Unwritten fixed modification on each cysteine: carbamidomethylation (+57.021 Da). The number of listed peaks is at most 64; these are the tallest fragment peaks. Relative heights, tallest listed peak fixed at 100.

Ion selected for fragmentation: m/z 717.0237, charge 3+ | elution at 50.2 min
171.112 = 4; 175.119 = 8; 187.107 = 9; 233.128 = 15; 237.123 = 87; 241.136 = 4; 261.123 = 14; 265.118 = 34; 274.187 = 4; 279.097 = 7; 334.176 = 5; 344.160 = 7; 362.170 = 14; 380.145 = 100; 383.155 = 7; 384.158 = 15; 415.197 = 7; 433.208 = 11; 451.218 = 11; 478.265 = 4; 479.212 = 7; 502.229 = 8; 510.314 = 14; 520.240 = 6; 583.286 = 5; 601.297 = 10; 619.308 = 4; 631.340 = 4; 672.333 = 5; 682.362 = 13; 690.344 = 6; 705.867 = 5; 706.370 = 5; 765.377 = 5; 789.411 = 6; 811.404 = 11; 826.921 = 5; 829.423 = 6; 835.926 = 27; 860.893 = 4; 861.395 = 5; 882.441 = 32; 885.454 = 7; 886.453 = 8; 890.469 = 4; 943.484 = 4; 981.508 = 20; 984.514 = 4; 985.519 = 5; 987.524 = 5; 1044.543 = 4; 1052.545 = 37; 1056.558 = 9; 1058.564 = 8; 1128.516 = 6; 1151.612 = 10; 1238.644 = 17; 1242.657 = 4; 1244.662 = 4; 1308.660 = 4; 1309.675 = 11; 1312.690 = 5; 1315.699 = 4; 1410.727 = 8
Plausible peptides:
1. TYDVPYTASVAVAEGDHVVR (confident, 99%)
PTMs: none
Chemical formula: C95H145N25O32
Monoisotopic mass: 2148.0487 Da
Mass error: +0.2 ppm
Intensity explained: 75%
Bond coverage: 15 of 19
Precursor neutral mass: 2148.049 Da
Stretches of unproven order: T1-Y2, P5-Y6, G15-D16, H17-V18
Interpreted peaks: y1 (175.119), y2 (274.187), y4 (510.314), y6 (682.362), y7 (811.404), y8 (882.441), y9 (981.508), y10 (1052.545), y11 (1151.612), y12 (1238.644), y13 (1309.675), y14 (1410.727), y14(2+) (705.867), y16(2+) (835.926), y17(2+) (885.454), b2 (265.118), b3 (380.145), b4 (479.212), y8-NH3(2+) (433.208), y16-H2O(2+) (826.921), a2 (237.123), a4 (451.218), int(VA) (171.112), int(SV) (187.107), int(PY-CO) (233.128), int(PY) (261.123), int(YD) (279.097), int(PYT-H2O) (344.160), int(PYT) (362.170), int(PYTAS) (520.240), int(PYTASV) (619.308), y14(2+) iso1 (706.370)

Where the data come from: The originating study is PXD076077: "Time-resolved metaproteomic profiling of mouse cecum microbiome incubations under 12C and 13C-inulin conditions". The digestion used trypsin. Mass spectrometer: Orbitrap Fusion. Fragmentation method: HCD.